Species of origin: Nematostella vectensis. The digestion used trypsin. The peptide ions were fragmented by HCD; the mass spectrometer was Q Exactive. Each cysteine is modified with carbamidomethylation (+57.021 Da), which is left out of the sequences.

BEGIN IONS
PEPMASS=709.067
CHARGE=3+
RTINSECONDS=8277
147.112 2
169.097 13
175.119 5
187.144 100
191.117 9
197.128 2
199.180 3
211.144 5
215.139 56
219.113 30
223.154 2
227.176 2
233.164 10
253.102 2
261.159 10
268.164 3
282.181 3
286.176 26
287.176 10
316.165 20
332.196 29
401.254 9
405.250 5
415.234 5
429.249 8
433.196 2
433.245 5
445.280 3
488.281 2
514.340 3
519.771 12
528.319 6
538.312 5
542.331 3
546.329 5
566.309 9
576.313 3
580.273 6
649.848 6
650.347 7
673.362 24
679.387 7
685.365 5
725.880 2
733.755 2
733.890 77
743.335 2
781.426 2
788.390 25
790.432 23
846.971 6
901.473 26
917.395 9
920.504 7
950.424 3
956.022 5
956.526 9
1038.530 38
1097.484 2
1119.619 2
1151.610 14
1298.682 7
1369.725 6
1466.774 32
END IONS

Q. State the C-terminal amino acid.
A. Arginine, symbol R.

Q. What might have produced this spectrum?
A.
* TLAFLLPAFLHIDGQELAR, probability 0.99

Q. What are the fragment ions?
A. 175.12: y1, 488.28: y4, 673.36: y6, 788.39: y7, 901.47: y8, 1038.53: y9, 519.77: y9^2+, 1151.61: y10, 576.31: y10^2+, 1298.68: y11, 649.85: y11^2+, 1369.73: y12, 685.37: y12^2+, 1466.77: y13, 733.89: y13^2+, 790.43: y14^2+, 846.97: y15^2+, 920.50: y16^2+, 956.02: y17^2+, 215.14: b2, 286.18: b3, 433.25: b4, 546.33: b5, 781.43: y14-H2O^2+, 197.13: b2-H2O, 268.16: b3-H2O, 415.23: b4-H2O, 528.32: b5-H2O, 187.14: a2, 405.25: a4, 169.10: int. PA, 191.12: int. AF-CO, 199.18: int. LL-CO, 211.14: int. LP, 219.11: int. AF, 227.18: int. LL, 233.16: int. FL-CO, 261.16: int. FL, 282.18: int. LPA, 316.17: int. PAF, 332.20: int. LAF, 429.25: int. LPAF, 445.28: int. LAFL, 566.31: int. PAFLH, 650.35: y11^2+ M+1, 956.53: y17^2+ M+1

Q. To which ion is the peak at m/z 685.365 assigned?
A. The signal at m/z 685.365 is annotated y12^2+: the last 12 residues (AFLHIDGQELAR), charge 2+.